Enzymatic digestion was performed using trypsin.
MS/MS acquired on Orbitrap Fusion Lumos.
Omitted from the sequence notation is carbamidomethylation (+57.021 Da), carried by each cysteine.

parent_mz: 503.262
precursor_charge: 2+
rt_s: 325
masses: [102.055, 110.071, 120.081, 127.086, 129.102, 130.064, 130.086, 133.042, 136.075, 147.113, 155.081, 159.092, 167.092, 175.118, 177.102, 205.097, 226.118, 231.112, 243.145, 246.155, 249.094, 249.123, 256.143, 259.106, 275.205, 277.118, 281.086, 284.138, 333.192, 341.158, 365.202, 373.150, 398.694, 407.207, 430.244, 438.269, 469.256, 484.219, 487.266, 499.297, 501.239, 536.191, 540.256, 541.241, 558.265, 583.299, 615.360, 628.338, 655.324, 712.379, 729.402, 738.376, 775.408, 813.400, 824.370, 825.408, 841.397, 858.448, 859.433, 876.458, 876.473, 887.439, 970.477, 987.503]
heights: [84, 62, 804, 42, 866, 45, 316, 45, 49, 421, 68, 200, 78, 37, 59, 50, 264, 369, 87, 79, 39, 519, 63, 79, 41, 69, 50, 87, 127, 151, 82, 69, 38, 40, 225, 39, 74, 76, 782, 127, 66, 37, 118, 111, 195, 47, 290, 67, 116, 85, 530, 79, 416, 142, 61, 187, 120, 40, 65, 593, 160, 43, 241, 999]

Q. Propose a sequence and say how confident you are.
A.
- EFNKGPWK [99%]

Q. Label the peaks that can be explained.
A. a1 (102.06), imm. F (120.08), int(GP-CO) (127.09), y1-H2O (129.10), y1-NH3 (130.09), y1 (147.11), int(GP) (155.08), imm. W (159.09), int(NK) (243.15), a2 (249.12), int(PW-CO) (256.14), b2-H2O (259.11), b2 (277.12), int(PW) (284.14), y2 (333.19), int(GPW) (341.16), y6^2 (365.20), b3-H2O (373.15), y3 (430.24), y4-H2O (469.26), y4 (487.27), b5-H2O (558.27), y5 (615.36), b6-H2O (655.32), y6-NH3 (712.38), y6 (729.40), b7-H2O (841.40), y7 (876.47)

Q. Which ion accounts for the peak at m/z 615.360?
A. What appears at m/z 615.360 is y5, namely the last 5 residues (KGPWK), charge 1+.

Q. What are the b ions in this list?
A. b2.

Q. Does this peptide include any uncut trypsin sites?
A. Total missed: 1 (after K4).